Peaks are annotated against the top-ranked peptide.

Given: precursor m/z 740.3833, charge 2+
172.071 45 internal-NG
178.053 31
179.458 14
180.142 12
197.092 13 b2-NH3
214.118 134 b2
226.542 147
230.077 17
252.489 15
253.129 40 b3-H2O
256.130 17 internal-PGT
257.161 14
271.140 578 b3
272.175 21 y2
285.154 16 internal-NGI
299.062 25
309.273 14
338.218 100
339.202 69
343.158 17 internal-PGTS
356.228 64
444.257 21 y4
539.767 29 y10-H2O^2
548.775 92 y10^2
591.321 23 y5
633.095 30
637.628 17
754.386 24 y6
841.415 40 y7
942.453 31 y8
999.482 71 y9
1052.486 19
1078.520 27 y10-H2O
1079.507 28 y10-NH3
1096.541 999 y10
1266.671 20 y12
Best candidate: VNGIPGTSYFTAPR - 99%
PTMs: none; Error: +0.2 ppm; Bonds covered: 10 of 13; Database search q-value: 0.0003; Species: Fervidobacterium changbaicum; Neutral mass: 1478.752 Da; Residues the ladder does not order: V1-N2, T11-A12, P13-R14

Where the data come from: The biological source of the sample is Fervidobacterium changbaicum. Protease used: trypsin. MS instrument: Orbitrap Exploris 480.